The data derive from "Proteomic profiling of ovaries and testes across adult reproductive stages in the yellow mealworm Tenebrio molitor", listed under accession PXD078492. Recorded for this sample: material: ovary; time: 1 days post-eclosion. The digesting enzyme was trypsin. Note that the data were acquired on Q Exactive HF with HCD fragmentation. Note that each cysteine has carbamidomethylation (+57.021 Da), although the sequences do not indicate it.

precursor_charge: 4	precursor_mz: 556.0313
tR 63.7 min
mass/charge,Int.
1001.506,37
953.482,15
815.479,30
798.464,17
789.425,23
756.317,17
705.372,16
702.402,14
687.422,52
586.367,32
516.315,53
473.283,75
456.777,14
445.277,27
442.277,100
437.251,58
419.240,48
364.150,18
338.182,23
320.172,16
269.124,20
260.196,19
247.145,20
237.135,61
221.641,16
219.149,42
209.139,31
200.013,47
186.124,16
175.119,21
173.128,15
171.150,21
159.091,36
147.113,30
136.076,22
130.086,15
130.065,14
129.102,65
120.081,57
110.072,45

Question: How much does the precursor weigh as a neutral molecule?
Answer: The value is 2220.096 Da, the product of (m/z − 1.00728) and 4.

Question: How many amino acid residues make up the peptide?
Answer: It contains 21 residues.

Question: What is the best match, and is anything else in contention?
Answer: HVTVPGNTDGKNPDSWAANLK
Posterior probability: 99%

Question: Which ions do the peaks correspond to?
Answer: 110.072 -> immonium H; 129.102 -> y1-H2O; 130.086 -> y1-NH3; 147.113 -> y1; 159.091 -> immonium W; 186.124 -> GK internal; 209.139 -> a2; 237.135 -> b2; 260.196 -> y2; 269.124 -> PGN internal; 320.172 -> b3-H2O; 338.182 -> b3; 419.240 -> b4-H2O; 437.251 -> b4; 445.277 -> y4; 516.315 -> y5; 705.372 -> b7; 789.425 -> y7; 1001.506 -> y9